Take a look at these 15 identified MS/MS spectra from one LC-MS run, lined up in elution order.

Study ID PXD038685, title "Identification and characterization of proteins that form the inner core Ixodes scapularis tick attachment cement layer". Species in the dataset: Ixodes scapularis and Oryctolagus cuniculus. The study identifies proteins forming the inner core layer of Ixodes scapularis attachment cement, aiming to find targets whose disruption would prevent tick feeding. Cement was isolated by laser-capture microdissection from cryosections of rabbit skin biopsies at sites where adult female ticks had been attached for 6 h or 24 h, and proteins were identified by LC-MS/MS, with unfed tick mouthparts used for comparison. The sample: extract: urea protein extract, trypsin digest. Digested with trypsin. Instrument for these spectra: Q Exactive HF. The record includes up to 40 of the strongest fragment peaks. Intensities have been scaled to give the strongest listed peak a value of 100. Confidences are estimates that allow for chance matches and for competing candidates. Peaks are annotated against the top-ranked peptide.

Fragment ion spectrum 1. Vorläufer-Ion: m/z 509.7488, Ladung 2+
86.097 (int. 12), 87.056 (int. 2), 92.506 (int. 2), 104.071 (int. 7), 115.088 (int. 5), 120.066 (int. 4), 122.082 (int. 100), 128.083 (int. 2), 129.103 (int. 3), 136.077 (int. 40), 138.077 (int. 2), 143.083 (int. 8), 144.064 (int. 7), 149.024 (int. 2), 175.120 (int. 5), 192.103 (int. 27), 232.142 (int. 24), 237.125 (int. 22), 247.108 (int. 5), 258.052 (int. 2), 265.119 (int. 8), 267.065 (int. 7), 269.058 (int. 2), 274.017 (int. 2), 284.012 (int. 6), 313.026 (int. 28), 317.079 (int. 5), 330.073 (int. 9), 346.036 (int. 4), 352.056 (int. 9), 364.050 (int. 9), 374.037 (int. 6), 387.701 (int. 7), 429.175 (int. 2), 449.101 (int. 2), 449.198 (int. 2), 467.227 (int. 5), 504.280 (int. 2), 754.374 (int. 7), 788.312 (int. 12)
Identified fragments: 175.120 = y1, 467.227 = y3, 754.374 = y6, 265.119 = b2, 247.108 = b2-H2O, 237.125 = a2, 86.097 = imm L/I, 136.077 = imm Y
Rank 1: YTSSIYER, fairly high, 90%
PTMs: none
Backbone bonds with an ion: 3 of 7
Observed mass: 1017.483 Da
Order not fixed by the main ion series: Y1-T2, S3-I5, Y6-E7

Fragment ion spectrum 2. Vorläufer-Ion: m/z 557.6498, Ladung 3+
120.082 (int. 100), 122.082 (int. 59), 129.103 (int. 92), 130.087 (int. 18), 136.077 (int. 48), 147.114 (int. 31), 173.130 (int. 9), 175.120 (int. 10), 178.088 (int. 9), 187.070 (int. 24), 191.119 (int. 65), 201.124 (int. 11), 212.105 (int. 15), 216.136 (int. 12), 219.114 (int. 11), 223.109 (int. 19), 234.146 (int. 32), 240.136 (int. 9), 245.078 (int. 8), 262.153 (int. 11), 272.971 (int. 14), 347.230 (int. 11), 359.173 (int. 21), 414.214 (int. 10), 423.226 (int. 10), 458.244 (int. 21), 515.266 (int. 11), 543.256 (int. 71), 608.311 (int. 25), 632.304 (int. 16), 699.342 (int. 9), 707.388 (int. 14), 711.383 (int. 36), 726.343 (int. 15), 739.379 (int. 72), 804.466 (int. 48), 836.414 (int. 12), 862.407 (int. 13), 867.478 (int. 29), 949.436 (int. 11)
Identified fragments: 147.114 = y1, 234.146 = y2, 347.230 = y3, 804.466 = y7, 414.214 = b3, 543.256 = b4, 739.379 = b6, 867.478 = b7, 129.103 = y1-H2O, 130.087 = y1-NH3, 216.136 = y2-H2O, 711.383 = a6, 173.130 = int IS-CO, 201.124 = int IS, 212.105 = int PN, 359.173 = int PNF, 458.244 = int PNFV, 120.082 = imm F
Rank 1: REQEPVKPNFVISK, high, 99%
PTMs: none
Backbone bonds with an ion: 7 of 13
Observed mass: 1669.928 Da
Order not fixed by the main ion series: R1-Q3, P5-V6, P8-V11

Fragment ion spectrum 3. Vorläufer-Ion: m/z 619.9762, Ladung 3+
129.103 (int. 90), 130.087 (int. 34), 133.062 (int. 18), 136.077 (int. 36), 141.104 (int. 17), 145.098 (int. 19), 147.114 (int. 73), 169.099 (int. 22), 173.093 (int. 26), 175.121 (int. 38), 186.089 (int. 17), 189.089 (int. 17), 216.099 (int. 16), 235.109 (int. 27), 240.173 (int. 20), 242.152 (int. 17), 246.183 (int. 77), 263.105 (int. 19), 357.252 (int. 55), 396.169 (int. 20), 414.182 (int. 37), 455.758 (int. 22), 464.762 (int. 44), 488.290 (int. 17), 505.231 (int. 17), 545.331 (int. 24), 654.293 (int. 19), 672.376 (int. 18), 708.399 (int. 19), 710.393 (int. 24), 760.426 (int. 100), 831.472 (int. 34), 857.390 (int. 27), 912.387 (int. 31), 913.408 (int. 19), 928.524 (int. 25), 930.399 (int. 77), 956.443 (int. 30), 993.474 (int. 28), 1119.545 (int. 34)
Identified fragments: 147.114 = y1, 357.252 = y3, 545.331 = y5, 760.426 = y7, 831.472 = y8, 928.524 = y9, 464.762 = y9++, 414.182 = b3, 930.399 = b9, 129.103 = y1-H2O, 130.087 = y1-NH3, 455.758 = y9-H2O++, 396.169 = b3-H2O, 912.387 = b9-H2O, 505.231 = b10-H2O++, 141.104 = int PA-CO, 169.099 = int PA, 189.089 = int ST, 216.099 = int SQ
Rank 1: EFHLGSSGDPASQSTPIK, fairly high, 90%
PTMs: none
Backbone bonds with an ion: 7 of 17
Observed mass: 1856.907 Da
Order not fixed by the main ion series: E1-H3, L4-D9, S12-Q13, S14-T15, P16-I17

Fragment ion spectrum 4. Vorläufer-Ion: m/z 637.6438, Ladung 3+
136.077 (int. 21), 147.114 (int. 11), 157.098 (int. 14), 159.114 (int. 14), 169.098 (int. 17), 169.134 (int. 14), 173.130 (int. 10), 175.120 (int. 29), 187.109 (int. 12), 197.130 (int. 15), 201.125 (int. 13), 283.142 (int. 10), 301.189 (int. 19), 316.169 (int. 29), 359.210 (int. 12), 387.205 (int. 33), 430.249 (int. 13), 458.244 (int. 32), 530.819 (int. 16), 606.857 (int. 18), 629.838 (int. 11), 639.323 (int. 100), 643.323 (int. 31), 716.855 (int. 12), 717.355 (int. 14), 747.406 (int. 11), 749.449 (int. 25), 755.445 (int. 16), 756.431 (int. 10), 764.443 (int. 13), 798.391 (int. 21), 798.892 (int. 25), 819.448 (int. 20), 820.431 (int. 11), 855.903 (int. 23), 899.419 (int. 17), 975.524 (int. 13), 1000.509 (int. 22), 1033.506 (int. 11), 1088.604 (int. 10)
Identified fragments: 175.120 = y1, 643.323 = y11++, 716.855 = y12++, 798.391 = y13++, 855.903 = y14++, 899.419 = y15++, 201.125 = b2, 173.130 = a2, 136.077 = imm Y, 717.355 = y12++ M+1, 798.892 = y13++ M+1
Rank 1: LSDYFPRPYPNDEAAR, fairly high, 90%
PTMs: none
Backbone bonds with an ion: 6 of 15
Observed mass: 1909.910 Da
Order not fixed by the main ion series: P6-A15

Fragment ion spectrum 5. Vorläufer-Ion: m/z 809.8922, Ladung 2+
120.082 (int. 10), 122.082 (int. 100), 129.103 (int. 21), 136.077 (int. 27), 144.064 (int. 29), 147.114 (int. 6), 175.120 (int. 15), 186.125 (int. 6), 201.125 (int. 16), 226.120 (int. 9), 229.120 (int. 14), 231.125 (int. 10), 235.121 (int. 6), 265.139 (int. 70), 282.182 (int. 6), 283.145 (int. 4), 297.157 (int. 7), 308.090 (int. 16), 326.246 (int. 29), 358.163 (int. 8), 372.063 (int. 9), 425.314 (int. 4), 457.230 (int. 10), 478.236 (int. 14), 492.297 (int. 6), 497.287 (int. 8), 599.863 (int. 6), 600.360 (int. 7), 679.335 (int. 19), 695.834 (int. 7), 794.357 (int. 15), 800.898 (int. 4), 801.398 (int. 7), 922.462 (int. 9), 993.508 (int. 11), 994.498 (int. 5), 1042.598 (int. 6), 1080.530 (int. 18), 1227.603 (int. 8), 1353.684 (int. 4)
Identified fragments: 175.120 = y1, 679.335 = y5, 794.357 = y6, 922.462 = y7, 993.508 = y8, 1080.530 = y9, 1227.603 = y10, 695.834 = y11++, 229.120 = b2, 201.125 = a2, 800.898 = p-H2O++, 478.236 = int AKDY, 120.082 = imm F, 136.077 = imm Y
Rank 1: EVYFSAKDYFHGR, high, 99%
PTMs: none
Backbone bonds with an ion: 8 of 12
Observed mass: 1617.770 Da
Order not fixed by the main ion series: E1-V2, Y9-G12

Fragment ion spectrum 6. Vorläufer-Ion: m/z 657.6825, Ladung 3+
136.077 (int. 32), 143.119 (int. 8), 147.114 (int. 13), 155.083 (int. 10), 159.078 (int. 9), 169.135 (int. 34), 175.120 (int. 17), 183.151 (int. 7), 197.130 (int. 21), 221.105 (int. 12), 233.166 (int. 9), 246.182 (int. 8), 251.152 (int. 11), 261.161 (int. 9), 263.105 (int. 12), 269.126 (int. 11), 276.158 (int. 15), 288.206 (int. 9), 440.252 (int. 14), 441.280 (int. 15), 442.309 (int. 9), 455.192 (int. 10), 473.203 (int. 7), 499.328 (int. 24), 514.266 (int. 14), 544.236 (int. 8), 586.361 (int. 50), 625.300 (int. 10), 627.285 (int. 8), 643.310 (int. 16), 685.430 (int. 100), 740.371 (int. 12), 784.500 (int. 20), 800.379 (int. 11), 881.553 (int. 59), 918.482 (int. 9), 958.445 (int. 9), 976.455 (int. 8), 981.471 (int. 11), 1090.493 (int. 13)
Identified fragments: 147.114 = y1, 246.182 = y2, 442.309 = y4, 499.328 = y5, 586.361 = y6, 685.430 = y7, 784.500 = y8, 881.553 = y9, 441.280 = y9++, 473.203 = b6, 544.236 = b7, 643.310 = b8, 1090.493 = b12, 269.126 = b4-H2O, 455.192 = b6-H2O, 625.300 = b8-H2O, 155.083 = int GP, 159.078 = int AS, 169.135 = int PV-CO, 197.130 = int PV, 263.105 = int FD, 440.252 = int PVVSG
Rank 1: AGASADAVFDANPVVSGPVVK, high, 99%
PTMs: none
Backbone bonds with an ion: 11 of 20
Observed mass: 1970.026 Da
Order not fixed by the main ion series: A1-D6, F9-N12, P18-V19

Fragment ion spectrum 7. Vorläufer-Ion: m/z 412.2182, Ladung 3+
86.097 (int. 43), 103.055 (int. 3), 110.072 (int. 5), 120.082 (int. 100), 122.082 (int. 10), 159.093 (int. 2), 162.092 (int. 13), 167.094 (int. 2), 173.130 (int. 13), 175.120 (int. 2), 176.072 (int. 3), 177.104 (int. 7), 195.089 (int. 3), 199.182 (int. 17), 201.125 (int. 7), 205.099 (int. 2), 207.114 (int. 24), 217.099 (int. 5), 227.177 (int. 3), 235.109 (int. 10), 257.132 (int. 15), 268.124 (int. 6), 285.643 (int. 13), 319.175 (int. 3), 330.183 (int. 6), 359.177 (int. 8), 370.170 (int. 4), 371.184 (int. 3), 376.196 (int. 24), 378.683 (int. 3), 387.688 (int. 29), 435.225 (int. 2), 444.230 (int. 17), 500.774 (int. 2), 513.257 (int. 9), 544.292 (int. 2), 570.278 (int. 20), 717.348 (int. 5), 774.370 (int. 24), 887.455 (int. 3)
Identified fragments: 175.120 = y1, 319.175 = y3, 376.196 = y4, 513.257 = y5, 257.132 = y5++, 570.278 = y6, 285.643 = y6++, 717.348 = y7, 359.177 = y7++, 774.370 = y8, 387.688 = y8++, 887.455 = y9, 444.230 = y9++, 500.774 = y10++, 544.292 = y11++, 235.109 = b2, 378.683 = y8-H2O++, 435.225 = y9-H2O++, 217.099 = b2-H2O, 330.183 = b3-H2O, 207.114 = a2, 167.094 = int GH-CO, 173.130 = int SL-CO, 177.104 = int GF-CO, 195.089 = int GH, 199.182 = int LI-CO, 201.125 = int SL, 205.099 = int GF, 227.177 = int LI, 86.097 = imm L/I, 110.072 = imm H, 120.082 = imm F
Rank 1: FSLIGFGHGSGR, high, 99%
PTMs: none
Backbone bonds with an ion: 10 of 11
Observed mass: 1233.633 Da
Order not fixed by the main ion series: S10-G11

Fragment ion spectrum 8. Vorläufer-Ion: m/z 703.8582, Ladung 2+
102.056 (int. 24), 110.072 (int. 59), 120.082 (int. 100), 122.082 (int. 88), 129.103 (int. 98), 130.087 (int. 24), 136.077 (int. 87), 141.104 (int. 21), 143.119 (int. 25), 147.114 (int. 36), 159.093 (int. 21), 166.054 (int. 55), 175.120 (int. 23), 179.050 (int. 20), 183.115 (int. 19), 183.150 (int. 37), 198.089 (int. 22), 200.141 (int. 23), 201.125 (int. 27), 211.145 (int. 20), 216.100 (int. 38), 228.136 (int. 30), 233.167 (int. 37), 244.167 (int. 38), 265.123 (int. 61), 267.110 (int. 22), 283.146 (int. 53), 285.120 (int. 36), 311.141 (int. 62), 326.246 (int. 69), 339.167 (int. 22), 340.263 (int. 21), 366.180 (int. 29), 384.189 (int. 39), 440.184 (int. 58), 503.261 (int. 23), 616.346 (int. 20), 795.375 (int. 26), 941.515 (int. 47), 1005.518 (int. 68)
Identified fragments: 147.114 = y1, 795.375 = y6, 1005.518 = y8, 503.261 = y8++, 216.100 = b2, 129.103 = y1-H2O, 130.087 = y1-NH3, 616.346 = y5-CH4SO, 941.515 = y8-CH4SO, 198.089 = b2-H2O, 285.120 = b3-H2O, 384.189 = b4-H2O, 159.093 = imm W
Rank 1: QSSVPLDWSM[Oxidation]LK, fairly high, 90%
PTMs: oxidation on M10
Backbone bonds with an ion: 4 of 11
Observed mass: 1405.702 Da
Order not fixed by the main ion series: Q1-S2, S3-V4, P5-L6, D7-L11

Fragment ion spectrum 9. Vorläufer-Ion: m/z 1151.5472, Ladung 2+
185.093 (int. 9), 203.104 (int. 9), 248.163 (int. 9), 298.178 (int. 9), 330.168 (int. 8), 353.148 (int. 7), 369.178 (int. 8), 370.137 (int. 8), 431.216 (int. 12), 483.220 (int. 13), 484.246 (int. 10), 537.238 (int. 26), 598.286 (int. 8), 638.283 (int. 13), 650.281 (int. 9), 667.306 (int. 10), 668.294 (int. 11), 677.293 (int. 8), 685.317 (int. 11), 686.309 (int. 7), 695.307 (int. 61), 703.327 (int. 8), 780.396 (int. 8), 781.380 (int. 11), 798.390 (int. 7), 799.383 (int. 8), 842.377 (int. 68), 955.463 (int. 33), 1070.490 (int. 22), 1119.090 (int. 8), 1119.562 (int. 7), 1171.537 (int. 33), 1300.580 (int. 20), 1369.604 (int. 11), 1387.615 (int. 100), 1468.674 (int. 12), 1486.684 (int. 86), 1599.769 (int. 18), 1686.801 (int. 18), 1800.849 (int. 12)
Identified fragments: 248.163 = y2, 537.238 = y4, 638.283 = y5, 695.307 = y6, 842.377 = y7, 955.463 = y8, 1070.490 = y9, 1171.537 = y10, 1300.580 = y11, 1387.615 = y12, 1486.684 = y13, 1599.769 = y14, 1686.801 = y15, 1800.849 = y16, 203.104 = b2, 431.216 = b4, 703.327 = b7, 677.293 = y6-H2O, 1369.604 = y12-H2O, 1468.674 = y13-H2O, 185.093 = b2-H2O, 298.178 = b3-H2O, 484.246 = b5-H2O, 598.286 = b6-H2O, 685.317 = b7-H2O, 686.309 = b7-NH3, 799.383 = b8-NH3, 330.168 = int TLD
Rank 1: TTLDANSIVSETDIFGTC[Carbamidomethyl]ETK, high, 99%
PTMs: carbamidomethylation on C18
Backbone bonds with an ion: 16 of 20
Observed mass: 2301.080 Da
Order not fixed by the main ion series: L3-D4, C18-E19, T20-K21

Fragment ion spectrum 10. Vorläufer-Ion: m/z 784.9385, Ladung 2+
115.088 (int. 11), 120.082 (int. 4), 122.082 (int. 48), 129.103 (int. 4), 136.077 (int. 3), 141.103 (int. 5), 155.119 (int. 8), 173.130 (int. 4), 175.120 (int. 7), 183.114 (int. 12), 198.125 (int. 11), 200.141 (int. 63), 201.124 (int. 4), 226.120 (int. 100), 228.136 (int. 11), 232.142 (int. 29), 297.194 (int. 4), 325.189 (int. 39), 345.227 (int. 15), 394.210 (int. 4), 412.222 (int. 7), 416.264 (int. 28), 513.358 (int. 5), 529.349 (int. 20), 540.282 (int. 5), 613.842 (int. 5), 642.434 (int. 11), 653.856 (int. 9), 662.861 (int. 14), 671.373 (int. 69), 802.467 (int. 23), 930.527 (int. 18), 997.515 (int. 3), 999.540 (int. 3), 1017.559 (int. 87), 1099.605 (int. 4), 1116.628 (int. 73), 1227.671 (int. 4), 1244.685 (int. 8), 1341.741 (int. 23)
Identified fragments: 175.120 = y1, 232.142 = y2, 345.227 = y3, 416.264 = y4, 529.349 = y5, 642.434 = y6, 802.467 = y7, 930.527 = y8, 1017.559 = y9, 1116.628 = y10, 1244.685 = y11, 1341.741 = y12, 671.373 = y12++, 228.136 = b2, 325.189 = b3, 999.540 = y9-H2O, 1099.605 = y10-NH3, 1227.671 = y11-NH3, 613.842 = y11-H2O++, 662.861 = y12-NH3++, 200.141 = a2, 297.194 = a3, 198.125 = int PQ-CO, 226.120 = int PQ, 412.222 = int PQVS, 540.282 = int PQVSQ
Rank 1: NIPQVSQC[Carbamidomethyl]ILALGR, high, 99%
PTMs: carbamidomethylation on C8
Backbone bonds with an ion: 12 of 13
Observed mass: 1567.862 Da
Order not fixed by the main ion series: N1-I2

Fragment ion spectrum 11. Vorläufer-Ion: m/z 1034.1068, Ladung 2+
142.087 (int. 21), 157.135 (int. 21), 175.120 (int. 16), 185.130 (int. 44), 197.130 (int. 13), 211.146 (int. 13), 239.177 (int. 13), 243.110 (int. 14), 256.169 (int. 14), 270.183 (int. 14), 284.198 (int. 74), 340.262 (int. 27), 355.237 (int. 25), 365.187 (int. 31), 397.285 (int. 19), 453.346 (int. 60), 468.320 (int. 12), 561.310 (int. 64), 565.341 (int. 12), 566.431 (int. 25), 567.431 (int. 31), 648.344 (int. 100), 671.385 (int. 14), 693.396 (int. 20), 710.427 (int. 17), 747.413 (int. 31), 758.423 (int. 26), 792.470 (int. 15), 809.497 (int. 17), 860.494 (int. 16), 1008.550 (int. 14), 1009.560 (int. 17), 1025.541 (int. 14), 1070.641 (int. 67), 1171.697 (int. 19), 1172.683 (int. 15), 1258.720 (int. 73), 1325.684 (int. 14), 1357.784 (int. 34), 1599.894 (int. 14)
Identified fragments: 365.187 = y3, 561.310 = y5, 648.344 = y6, 747.413 = y7, 860.494 = y8, 1070.641 = y10, 1171.697 = y11, 1258.720 = y12, 1357.784 = y13, 1599.894 = y15, 185.130 = b2, 284.198 = b3, 397.285 = b4, 468.320 = b5, 710.427 = b7, 809.497 = b8, 565.341 = b6-NH3, 693.396 = b7-NH3, 792.470 = b8-NH3, 157.135 = a2, 197.130 = int PV, 211.146 = int PL, 243.110 = int NQ
Rank 1: AIVLANQVSTPLLVSPVMSK, high, 99%
PTMs: none
Backbone bonds with an ion: 13 of 19
Observed mass: 2066.199 Da
Order not fixed by the main ion series: A1-I2, N6-Q7, P11-L12, P16-V17, M18-K20

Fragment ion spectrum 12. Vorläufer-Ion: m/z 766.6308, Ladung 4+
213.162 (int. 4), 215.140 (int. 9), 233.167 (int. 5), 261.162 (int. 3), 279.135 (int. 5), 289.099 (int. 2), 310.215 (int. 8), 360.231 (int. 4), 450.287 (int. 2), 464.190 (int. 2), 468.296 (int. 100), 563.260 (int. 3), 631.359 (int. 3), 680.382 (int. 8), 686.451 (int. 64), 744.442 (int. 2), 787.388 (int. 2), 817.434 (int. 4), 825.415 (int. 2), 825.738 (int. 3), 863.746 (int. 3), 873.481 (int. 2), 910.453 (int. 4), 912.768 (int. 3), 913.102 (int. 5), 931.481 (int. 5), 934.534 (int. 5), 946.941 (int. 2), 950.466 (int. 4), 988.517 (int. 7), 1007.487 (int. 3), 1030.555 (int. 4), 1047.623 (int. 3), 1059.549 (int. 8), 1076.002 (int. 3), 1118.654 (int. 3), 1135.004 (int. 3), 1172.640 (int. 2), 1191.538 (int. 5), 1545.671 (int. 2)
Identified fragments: 468.296 = y4, 680.382 = y6, 817.434 = y7, 931.481 = y8, 1030.555 = y9, 787.388 = y20+++, 825.415 = y21+++, 863.746 = y22+++, 912.768 = y23+++, 950.466 = y24+++, 215.140 = b2, 450.287 = y4-H2O, 310.215 = b3-H2O, 213.162 = int IV, 233.167 = int LF-CO, 261.162 = int LF, 360.231 = int FIV, 464.190 = int NHPD, 913.102 = y23+++ M+1
Rank 1: LTLFDNPLHC[Carbamidomethyl]DC[Carbamidomethyl]SLSFIVNHPDPPVR, fairly high, 90%
PTMs: carbamidomethylation on C10 and carbamidomethylation on C12
Backbone bonds with an ion: 10 of 25
Observed mass: 3062.494 Da
Order not fixed by the main ion series: L1-T2, P7-I17, P21-D22, P23-R26

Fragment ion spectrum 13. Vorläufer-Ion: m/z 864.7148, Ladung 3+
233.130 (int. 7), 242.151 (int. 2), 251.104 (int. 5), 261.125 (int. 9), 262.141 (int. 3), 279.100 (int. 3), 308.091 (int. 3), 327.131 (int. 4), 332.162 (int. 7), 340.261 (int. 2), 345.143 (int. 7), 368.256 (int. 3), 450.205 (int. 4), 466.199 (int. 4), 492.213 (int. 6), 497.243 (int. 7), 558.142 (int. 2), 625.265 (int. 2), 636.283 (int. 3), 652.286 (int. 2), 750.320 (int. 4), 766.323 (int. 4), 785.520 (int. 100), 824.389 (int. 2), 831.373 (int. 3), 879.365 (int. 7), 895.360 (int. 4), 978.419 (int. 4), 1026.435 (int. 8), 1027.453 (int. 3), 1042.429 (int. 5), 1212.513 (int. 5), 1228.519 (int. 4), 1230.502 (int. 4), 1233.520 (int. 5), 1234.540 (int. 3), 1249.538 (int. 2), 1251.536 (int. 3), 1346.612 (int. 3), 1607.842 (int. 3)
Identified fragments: 262.141 = y2, 466.199 = y4, 652.286 = y5, 766.323 = y6, 895.360 = y7, 1042.429 = y8, 1228.519 = y9, 279.100 = b2, 978.419 = b9, 1251.536 = b12, 831.373 = y7-CH4SO, 1233.520 = b12-H2O, 1346.612 = b13-H2O, 251.104 = a2
Rank 1: DYMSGHSLSTATLWFENWGM[Oxidation]DK, fairly high, 90%
PTMs: oxidation on M20
Backbone bonds with an ion: 10 of 21
Observed mass: 2591.123 Da
Order not fixed by the main ion series: D1-Y2, M3-S9, T10-T12, G19-M20, D21-K22

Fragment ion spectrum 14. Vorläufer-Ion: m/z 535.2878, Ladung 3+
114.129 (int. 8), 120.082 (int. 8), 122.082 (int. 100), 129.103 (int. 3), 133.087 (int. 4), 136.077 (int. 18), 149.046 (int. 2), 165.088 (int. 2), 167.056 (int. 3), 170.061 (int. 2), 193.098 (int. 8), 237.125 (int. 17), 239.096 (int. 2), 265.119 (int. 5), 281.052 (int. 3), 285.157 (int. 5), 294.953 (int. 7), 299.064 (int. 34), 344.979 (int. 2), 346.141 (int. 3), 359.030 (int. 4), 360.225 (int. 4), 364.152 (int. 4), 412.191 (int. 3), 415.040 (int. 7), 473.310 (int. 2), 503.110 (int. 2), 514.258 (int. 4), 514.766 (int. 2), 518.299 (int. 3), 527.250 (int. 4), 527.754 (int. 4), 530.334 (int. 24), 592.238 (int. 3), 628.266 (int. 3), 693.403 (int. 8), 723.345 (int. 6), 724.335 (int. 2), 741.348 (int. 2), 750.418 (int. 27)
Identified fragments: 360.225 = y3, 473.310 = y4, 530.334 = y5, 693.403 = y6, 750.418 = y7, 265.119 = b2, 412.191 = b3, 628.266 = b5, 741.348 = b6, 129.103 = y1-H2O, 723.345 = b6-H2O, 237.125 = a2, 285.157 = int GLN, 346.141 = int FTD-H2O, 364.152 = int FTD, 120.082 = imm F, 136.077 = imm Y
Rank 1: TYFTDLLGYGLNVK, high, 99%
PTMs: none
Backbone bonds with an ion: 9 of 13
Observed mass: 1602.842 Da
Order not fixed by the main ion series: T1-Y2, T4-D5, N12-K14

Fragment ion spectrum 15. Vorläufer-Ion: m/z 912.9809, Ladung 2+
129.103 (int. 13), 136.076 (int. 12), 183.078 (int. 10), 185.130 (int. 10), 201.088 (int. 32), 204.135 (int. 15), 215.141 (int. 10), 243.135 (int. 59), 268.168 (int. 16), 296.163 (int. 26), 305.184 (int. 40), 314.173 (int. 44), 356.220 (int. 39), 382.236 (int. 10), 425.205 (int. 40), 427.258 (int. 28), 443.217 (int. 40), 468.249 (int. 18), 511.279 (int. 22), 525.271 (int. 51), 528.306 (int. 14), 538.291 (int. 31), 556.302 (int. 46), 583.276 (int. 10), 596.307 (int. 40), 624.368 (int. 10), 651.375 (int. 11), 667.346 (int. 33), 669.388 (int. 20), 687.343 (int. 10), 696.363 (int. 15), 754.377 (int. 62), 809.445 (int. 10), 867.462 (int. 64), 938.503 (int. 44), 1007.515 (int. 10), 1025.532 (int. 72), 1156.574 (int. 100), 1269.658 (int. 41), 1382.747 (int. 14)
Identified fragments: 204.135 = y2, 305.184 = y3, 468.249 = y4, 525.271 = y5, 596.307 = y6, 667.346 = y7, 754.377 = y8, 867.462 = y9, 938.503 = y10, 1025.532 = y11, 1156.574 = y12, 1269.658 = y13, 1382.747 = y14, 201.088 = b2, 314.173 = b3, 443.217 = b4, 556.302 = b5, 669.388 = b6, 129.103 = y1-H2O, 1007.515 = y11-H2O, 183.078 = b2-H2O, 296.163 = b3-H2O, 425.205 = b4-H2O, 538.291 = b5-H2O, 651.375 = b6-H2O, 528.306 = a5, 185.130 = int AL, 215.141 = int LE-CO, 243.135 = int LE, 356.220 = int LEL, 427.258 = int ALEL, 136.076 = imm Y
Rank 1: EALELIMSAISAAGYTGK, high, 99%
PTMs: none
Backbone bonds with an ion: 15 of 17
Observed mass: 1823.947 Da
Order not fixed by the main ion series: E1-A2, G17-K18